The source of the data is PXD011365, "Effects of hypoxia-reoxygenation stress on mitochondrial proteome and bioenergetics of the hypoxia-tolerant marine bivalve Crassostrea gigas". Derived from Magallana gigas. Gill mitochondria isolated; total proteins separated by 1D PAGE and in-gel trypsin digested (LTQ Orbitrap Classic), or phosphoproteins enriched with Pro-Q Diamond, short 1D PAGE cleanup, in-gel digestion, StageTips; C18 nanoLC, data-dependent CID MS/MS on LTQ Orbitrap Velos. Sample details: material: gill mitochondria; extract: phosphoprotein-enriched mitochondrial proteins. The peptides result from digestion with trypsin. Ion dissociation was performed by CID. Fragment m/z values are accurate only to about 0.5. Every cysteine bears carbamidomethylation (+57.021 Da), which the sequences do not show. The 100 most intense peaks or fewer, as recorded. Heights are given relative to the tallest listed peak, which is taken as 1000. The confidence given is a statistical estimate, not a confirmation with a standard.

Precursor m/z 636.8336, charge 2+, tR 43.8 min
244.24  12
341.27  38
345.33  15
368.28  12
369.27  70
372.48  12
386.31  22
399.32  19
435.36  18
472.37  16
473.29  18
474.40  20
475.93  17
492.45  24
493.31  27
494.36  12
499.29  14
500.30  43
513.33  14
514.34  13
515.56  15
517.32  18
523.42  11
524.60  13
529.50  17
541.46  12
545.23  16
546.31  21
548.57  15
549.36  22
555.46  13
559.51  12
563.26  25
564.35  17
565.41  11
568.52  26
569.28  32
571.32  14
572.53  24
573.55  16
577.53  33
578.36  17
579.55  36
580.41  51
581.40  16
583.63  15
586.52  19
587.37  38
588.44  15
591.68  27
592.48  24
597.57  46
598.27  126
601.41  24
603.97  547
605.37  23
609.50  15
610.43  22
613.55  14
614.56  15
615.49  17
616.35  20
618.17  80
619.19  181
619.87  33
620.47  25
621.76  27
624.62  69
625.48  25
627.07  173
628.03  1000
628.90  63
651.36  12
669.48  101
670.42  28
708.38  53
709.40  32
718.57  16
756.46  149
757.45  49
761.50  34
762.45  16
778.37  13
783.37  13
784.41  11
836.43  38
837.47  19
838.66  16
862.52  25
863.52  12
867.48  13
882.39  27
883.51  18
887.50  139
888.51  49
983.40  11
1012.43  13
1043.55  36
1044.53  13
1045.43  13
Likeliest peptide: QTGVMSPVQTPK
ID confidence: 0.99
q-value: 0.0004 | Measured neutral mass: 1271.653 Da | Residues the ladder does not order: Q1-T2, G3-V4, P7-K12
Fragment matches: 369.27: b4-NH3, 386.31: b4, 500.30: b5-NH3, 587.37: b6-NH3, 588.44: b6-NH3 M+1, 628.03: p-H2O 2+, 669.48: y6, 670.42: y6 M+1, 756.46: y7, 757.45: y7 M+1, 887.50: y8, 888.51: y8 M+1, 1043.55: y10, 1044.53: y10 M+1